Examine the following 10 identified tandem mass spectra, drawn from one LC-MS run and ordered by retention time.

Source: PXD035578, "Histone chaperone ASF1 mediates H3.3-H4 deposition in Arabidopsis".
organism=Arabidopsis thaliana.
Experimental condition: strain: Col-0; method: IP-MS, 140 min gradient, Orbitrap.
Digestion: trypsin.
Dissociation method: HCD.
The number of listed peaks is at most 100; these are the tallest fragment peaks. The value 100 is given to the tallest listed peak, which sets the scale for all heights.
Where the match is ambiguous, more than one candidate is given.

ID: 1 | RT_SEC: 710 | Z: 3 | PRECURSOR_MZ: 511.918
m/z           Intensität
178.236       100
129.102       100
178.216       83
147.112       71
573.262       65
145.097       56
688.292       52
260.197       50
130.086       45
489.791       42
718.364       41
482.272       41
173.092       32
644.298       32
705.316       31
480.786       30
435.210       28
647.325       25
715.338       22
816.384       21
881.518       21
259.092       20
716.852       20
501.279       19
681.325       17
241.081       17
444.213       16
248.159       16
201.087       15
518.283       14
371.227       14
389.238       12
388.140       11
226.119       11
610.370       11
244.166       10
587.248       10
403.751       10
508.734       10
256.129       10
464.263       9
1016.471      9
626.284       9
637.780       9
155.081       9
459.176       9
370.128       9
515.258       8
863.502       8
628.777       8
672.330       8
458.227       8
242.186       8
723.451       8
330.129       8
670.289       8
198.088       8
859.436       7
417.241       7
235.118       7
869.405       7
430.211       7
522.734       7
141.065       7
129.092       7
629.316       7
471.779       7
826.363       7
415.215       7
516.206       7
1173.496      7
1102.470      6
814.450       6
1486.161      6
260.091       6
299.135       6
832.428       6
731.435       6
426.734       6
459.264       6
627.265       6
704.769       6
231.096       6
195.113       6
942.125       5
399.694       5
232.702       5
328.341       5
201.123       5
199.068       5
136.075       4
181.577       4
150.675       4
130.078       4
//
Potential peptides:
1) TAERDDKAEEELK (prob. 99%)
Ions assigned: y(1)-H2O 129.102, y(1)-NH3 130.086, a(2) 145.097, y(1) 147.112, b(2)-H2O 155.081, b(2) 173.092, internal AE 201.087, internal EE-CO 231.096, internal EE-H2O 241.081, y(2)-H2O 242.186, internal EE 259.092, y(2) 260.197, internal AEE 330.129, y(3)-H2O 371.227, y(3) 389.238, b(7)-H2O++ 399.694, y(7)-NH3++ 415.215, b(8)-H2O++ 435.210, b(8)++ 444.213, b(4) 458.227, b(9)++ 508.734, internal RDDK 515.258, internal ERDD 516.206, y(4) 518.283, b(5) 573.262, b(11)-H2O++ 628.777, y(5)-H2O 629.316, b(11)++ 637.780, y(5) 647.325, b(6)-H2O 670.289, y(11)-H2O++ 672.330, y(11)++ 681.325, b(6) 688.292, y(12)++ 716.852, y(6) 718.364, b(7) 816.384, b(8)-H2O 869.405, b(9) 1016.471

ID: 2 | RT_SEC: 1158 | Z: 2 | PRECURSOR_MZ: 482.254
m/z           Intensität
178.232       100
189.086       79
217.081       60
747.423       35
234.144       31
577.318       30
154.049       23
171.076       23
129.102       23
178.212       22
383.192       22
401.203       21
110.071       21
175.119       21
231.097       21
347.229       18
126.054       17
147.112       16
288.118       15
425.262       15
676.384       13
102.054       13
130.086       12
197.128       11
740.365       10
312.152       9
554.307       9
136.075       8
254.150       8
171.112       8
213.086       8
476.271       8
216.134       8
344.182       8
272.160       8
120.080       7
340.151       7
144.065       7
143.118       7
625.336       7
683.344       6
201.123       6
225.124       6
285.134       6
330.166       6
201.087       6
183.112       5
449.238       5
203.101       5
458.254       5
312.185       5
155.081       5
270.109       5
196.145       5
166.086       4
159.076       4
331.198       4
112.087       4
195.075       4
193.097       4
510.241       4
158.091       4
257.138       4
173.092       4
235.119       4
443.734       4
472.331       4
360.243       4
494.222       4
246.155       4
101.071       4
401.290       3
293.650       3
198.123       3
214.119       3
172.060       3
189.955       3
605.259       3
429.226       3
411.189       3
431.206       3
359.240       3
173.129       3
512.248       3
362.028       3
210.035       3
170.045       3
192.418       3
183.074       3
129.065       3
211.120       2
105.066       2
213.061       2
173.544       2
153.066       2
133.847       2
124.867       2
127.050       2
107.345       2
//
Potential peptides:
1) SEAVTEISK (prob. 99%)
Ions assigned: imm. E 102.054, y(1)-H2O 129.102, y(1)-NH3 130.086, y(1) 147.112, a(2) 189.086, y(2)-H2O 216.134, b(2) 217.081, y(2) 234.144, internal AVT-H2O 254.150, b(3)-H2O 270.109, internal AVT 272.160, b(3) 288.118, internal VTE-H2O 312.152, internal VTE 330.166, internal TEI 344.182, y(3) 347.229, internal EAVT 401.203, y(4) 476.271, y(5) 577.318, y(6) 676.384, y(7) 747.423

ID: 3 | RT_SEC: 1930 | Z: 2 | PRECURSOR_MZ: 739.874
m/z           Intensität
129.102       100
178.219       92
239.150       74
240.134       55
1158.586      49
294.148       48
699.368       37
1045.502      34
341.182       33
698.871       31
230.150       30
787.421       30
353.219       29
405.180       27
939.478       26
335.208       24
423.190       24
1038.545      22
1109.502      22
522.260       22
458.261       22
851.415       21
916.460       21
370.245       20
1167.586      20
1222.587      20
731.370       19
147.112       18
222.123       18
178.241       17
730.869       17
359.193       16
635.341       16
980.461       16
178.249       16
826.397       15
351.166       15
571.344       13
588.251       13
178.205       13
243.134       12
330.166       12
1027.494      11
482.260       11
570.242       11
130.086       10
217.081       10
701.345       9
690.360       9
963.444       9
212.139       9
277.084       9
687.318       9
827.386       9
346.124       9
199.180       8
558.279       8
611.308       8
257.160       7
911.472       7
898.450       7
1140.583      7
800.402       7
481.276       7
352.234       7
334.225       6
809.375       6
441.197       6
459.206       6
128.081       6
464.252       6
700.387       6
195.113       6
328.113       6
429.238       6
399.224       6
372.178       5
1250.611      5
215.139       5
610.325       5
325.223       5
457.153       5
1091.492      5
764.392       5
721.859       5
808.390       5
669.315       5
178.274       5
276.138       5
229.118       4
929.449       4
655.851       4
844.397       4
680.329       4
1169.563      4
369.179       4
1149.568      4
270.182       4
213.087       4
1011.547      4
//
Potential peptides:
1) QKLEESELVEM(ox)K (prob. 99%)
Ions assigned: y(1)-H2O 129.102, y(1)-NH3 130.086, y(1) 147.112, y(2)-CH4SO 230.150, b(2)-H2O 239.150, b(2)-NH3 240.134, b(2) 257.160, y(2)-H2O 276.138, y(2) 294.148, internal EES-H2O 328.113, internal SEL 330.166, internal EES 346.124, b(3)-H2O 352.234, b(3)-NH3 353.219, y(3)-CH4SO 359.193, b(3) 370.245, internal LEE 372.178, y(3)-H2O 405.180, y(3) 423.190, y(4)-CH4SO 458.261, internal LEES 459.206, b(4)-H2O 481.276, b(4)-NH3 482.260, y(4) 522.260, y(5)-CH4SO 571.344, b(5)-H2O 610.325, b(5)-NH3 611.308, y(5) 635.341, y(6)-CH4SO 700.387, parent-H2O++ 730.869, parent-H2O++ isotope 731.370, y(6) 764.392, y(7)-CH4SO 787.421, b(7)-H2O 826.397, b(7) 844.397, y(7) 851.415, y(8)-CH4SO 916.460, b(8)-H2O 939.478, y(8) 980.461, b(9)-H2O 1038.545, y(9)-CH4SO 1045.502, y(9)-H2O 1091.492, y(9) 1109.502, y(10)-CH4SO 1158.586, b(10)-H2O 1167.586, y(10) 1222.587

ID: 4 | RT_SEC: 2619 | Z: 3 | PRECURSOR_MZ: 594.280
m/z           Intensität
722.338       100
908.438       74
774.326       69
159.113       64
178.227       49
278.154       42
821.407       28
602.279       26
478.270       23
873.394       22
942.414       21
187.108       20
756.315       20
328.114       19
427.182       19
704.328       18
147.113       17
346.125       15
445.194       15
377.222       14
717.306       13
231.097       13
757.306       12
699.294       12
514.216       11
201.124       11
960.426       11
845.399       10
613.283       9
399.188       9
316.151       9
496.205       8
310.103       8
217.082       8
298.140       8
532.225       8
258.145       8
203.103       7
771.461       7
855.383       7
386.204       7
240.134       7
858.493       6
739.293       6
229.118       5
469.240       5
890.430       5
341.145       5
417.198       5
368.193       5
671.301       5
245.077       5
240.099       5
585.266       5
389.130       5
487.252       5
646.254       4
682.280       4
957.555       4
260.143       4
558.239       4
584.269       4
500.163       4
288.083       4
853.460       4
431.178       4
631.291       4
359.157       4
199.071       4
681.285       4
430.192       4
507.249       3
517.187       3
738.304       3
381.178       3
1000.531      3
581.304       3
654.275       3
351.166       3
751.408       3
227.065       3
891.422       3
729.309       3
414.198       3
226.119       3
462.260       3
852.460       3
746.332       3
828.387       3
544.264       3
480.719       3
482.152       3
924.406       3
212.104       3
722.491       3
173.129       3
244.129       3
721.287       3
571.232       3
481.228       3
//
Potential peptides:
1) KEQTDDGVSVEDTVMK (prob. 99%)
Ions assigned: y(1) 147.113, internal VS-CO 159.113, internal TV-CO 173.129, internal VS 187.108, internal TD-H2O 199.071, internal TV 201.124, internal TD 217.082, internal ED-H2O 227.065, internal VE 229.118, b(2)-H2O 240.134, b(4)++ 244.129, internal ED 245.077, b(2) 258.145, y(2)-H2O 260.143, y(2) 278.154, internal DDG 288.083, internal SVE-H2O 298.140, internal SVE 316.151, internal EDT-H2O 328.114, internal EDT 346.125, b(6)++ 359.157, b(3)-H2O 368.193, y(3) 377.222, b(3) 386.204, internal TDDG 389.130, internal SVED 431.178, internal VEDT 445.194, b(4)-H2O 469.240, y(4) 478.270, b(9)++ 480.719, b(4) 487.252, b(5)-H2O 584.269, b(5) 602.279, b(6)-H2O 699.294, y(6)-H2O 704.328, b(6) 717.306, y(6) 722.338, a(7) 746.332, b(7)-H2O 756.315, b(7)-NH3 757.306, b(7) 774.326, y(7) 821.407, a(8) 845.399, b(8)-H2O 855.383, b(8) 873.394, y(8)-H2O 890.430, y(8)-NH3 891.422, y(8) 908.438, b(9)-H2O 942.414, b(9) 960.426

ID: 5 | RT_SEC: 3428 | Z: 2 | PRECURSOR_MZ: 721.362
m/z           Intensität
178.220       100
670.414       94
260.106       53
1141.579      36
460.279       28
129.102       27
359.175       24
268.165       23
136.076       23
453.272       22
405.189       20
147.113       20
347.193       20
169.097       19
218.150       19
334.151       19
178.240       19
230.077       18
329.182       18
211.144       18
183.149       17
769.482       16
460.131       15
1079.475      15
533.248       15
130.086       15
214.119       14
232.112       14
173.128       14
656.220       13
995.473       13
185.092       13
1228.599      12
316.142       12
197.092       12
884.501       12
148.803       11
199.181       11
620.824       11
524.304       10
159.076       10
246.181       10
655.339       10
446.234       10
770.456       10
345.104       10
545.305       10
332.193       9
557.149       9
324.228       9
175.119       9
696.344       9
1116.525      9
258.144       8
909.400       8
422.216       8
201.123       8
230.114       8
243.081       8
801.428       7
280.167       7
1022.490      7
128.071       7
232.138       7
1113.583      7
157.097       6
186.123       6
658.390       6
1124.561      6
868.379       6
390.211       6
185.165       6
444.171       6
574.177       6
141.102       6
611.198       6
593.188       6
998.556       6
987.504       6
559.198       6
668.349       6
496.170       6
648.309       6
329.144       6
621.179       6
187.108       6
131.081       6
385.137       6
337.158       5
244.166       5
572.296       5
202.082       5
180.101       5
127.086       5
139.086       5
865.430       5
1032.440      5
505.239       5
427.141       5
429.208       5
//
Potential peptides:
1) VNDDNDVPIIEAK (prob. 99%)
Ions assigned: y(1)-H2O 129.102, y(1)-NH3 130.086, y(1) 147.113, a(2) 186.123, b(2)-NH3 197.092, y(2)-NH3 201.123, b(2) 214.119, y(2) 218.150, internal PII 324.228, b(3) 329.144, y(3)-H2O 329.182, internal NDD 345.104, y(3) 347.193, b(4)-NH3 427.141, b(4) 444.171, internal PIIE 453.272, internal DDND 460.131, y(4) 460.279, internal PIIEA 524.304, b(6)-NH3 656.220, y(6) 670.414, y(7) 769.482, y(8) 884.501, y(9) 998.556, y(10) 1113.583, y(11) 1228.599

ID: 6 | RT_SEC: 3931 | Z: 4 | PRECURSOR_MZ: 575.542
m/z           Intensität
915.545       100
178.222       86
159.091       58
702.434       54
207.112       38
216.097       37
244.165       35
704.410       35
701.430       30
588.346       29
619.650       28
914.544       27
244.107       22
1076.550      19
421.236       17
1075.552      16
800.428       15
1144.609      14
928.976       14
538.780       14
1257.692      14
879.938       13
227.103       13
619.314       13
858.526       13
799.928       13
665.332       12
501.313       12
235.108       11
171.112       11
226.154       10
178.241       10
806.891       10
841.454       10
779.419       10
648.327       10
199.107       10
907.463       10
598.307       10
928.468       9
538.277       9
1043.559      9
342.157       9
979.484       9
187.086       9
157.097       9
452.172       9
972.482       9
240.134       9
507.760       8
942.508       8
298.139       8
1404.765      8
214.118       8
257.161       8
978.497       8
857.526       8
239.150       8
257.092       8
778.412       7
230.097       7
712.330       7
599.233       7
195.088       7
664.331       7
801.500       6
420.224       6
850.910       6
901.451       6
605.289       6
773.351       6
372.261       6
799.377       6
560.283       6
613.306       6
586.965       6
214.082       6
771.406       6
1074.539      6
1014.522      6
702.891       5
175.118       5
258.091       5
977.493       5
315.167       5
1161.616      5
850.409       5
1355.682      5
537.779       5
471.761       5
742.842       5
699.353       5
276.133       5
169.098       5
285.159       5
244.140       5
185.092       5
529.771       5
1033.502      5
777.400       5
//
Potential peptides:
1) LGWSPC(cam)GHFLTTTHGFQKPK (prob. 99%)
Ions assigned: imm. W 159.091, b(2) 171.112, y(2)-H2O 226.154, y(2) 244.165, internal GHF 342.157, y(3) 372.261, y(7)++ 421.236, internal PC(cam)GH 452.172, y(8)++ 471.761, y(15)+++ 586.965, y(16)+++ 619.314, y(16)+++ isotope 619.650, y(17)+++ 648.327, y(12)++ 702.891, y(6) 704.410, y(13)++ 771.406, y(14)++ 799.928, y(14)++ isotope 800.428, y(7) 841.454, y(15)++ 879.938, y(16)++ 928.468, y(16)++ isotope 928.976, y(8) 942.508, y(9) 1043.559, y(10) 1144.609, y(11) 1257.692, y(12) 1404.765

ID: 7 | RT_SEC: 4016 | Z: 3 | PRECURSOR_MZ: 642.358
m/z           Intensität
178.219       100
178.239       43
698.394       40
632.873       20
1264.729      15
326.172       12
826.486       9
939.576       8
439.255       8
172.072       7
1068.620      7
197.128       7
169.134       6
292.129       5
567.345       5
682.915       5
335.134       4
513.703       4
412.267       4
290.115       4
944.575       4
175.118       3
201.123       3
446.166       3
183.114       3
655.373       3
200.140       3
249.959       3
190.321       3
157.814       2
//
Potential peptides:
1) GNYQVVPVELKPAQVQR (prob. 99%)
Ions assigned: b(2) 172.072, y(1) 175.118, internal PVE 326.172, b(3) 335.134, internal PVEL 439.255, b(4)-NH3 446.166, y(11)++ 632.873, y(6) 698.394, y(7) 826.486, y(8) 939.576, y(9) 1068.620, y(11) 1264.729

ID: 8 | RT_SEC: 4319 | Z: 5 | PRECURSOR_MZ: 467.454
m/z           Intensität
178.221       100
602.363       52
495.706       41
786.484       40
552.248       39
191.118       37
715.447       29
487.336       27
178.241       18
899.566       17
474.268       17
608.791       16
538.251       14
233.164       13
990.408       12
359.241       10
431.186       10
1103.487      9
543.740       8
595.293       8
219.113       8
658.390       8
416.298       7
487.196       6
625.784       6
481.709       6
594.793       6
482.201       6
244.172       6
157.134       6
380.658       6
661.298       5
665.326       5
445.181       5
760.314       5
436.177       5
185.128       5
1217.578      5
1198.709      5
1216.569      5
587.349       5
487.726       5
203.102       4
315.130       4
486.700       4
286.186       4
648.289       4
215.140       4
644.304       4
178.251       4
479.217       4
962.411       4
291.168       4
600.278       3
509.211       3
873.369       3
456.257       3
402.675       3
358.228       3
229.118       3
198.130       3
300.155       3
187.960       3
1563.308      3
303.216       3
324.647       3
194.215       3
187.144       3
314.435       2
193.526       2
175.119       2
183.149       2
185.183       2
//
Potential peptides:
1) AFITENHGHQGEILAIDALRK (prob. 99%)
Ions assigned: a(2) 191.118, b(2) 219.113, y(4)++ 244.172, y(2)-NH3 286.186, internal GEI 300.155, y(2) 303.216, internal QGE 315.130, y(6)++ 358.228, y(3) 416.298, internal DALR 456.257, internal TENH 482.201, y(4) 487.336, y(5) 602.363, b(12)++ 661.298, y(6) 715.447, y(7) 786.484, y(8) 899.566, y(11) 1198.709

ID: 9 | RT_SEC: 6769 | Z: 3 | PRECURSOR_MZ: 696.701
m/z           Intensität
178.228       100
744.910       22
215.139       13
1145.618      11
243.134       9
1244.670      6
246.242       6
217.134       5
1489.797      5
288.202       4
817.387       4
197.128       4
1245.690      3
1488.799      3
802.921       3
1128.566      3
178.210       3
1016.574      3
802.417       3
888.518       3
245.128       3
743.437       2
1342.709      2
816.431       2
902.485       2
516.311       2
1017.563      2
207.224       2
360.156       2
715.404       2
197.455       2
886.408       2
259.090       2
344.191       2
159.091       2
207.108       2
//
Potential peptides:
1) LEELDPFVEQIREETLK (prob. 90%)
Ions assigned: a(2) 215.139, b(2) 243.134, internal DPF 360.156, y(12)++ 744.910, y(13)++ 802.417, y(13)++ isotope 802.921, y(7) 888.518, y(8) 1016.574, y(9) 1145.618, y(10) 1244.670, y(12) 1488.799, y(12) isotope 1489.797

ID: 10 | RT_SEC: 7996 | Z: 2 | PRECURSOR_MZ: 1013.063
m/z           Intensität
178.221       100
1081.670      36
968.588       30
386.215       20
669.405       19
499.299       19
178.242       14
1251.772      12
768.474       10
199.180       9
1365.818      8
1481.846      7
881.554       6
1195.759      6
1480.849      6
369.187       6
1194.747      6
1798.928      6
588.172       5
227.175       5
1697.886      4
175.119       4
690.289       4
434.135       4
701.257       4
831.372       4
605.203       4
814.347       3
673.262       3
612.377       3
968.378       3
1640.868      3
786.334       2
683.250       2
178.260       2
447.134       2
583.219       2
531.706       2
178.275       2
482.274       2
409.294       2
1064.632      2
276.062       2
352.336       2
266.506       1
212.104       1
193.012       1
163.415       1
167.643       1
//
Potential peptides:
1) LITGC(cam)DNGIISLVGILPNR (prob. 99%)
Ions assigned: y(1) 175.119, a(2) 199.180, internal PN 212.104, b(2) 227.175, internal C(cam)D 276.062, y(3)-NH3 369.187, y(3) 386.215, internal TGC(cam)D 434.135, y(4)-NH3 482.274, y(4) 499.299, y(5) 612.377, y(6) 669.405, y(7) 768.474, b(8)-NH3 814.347, b(8) 831.372, y(8) 881.554, y(9) 968.588, y(10)-NH3 1064.632, y(10) 1081.670, y(11) 1194.747, y(11) isotope 1195.759, y(12) 1251.772, y(13) 1365.818, y(14) 1480.849, y(14) isotope 1481.846, y(15) 1640.868, y(16) 1697.886, y(17) 1798.928